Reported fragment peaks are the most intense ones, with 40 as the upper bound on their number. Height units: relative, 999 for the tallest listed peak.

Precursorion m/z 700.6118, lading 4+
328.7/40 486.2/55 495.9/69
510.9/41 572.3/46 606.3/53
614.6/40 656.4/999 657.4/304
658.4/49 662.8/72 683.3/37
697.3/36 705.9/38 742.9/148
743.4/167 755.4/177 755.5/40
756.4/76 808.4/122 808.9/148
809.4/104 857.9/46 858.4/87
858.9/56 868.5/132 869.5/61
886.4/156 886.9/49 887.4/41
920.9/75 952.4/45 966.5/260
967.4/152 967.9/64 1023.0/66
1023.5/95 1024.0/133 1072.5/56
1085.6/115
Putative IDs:
  VAEVFHGRLAMLC(+57.02)MVGC(+57.02)IVPELLGK: 0.90
PTMs: carbamidomethylation on C13 and carbamidomethylation on C17; Elemental formula: C124H207N33O32S4; Monoisotopic mass: 2798.4468 Da; Backbone bonds with an ion: 11 of 24; Precursor neutral mass: 2798.418 Da; Residues the ladder does not order: V1-H6, G7-R8, L9-M11, P20-K25
Explained peaks: y6 = 656.4; y6++ = 328.7; y7 = 755.4; y8 = 868.5; y10 = 1085.6; y17++ = 952.4; b6 = 683.3; b11++ = 606.3; b12++ = 662.8; b13++ = 743.4; b14++ = 808.9; b15++ = 858.4; b16++ = 886.4; b17++ = 966.5; b18++ = 1023.5; b19++ = 1072.5; y6 isotope = 657.4; y8 isotope = 869.5

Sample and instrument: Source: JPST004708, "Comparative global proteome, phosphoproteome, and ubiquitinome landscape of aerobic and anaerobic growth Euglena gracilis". The specimen is from Euglena gracilis. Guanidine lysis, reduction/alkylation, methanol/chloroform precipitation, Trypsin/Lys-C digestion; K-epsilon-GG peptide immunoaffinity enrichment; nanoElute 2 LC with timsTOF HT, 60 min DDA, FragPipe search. Conditions of this sample: strain: NIES-48; material: cells; treatment: aerobic; medium: nitrogen-free modified Cramer-Myers medium pH 3.5; extract: K-epsilon-GG ubiquitin remnant peptide enrichment; method: timsTOF HT, 60 min gradient, DDA. Digestion of the proteins employed trypsin. Fragment tolerance: 0.5 m/z.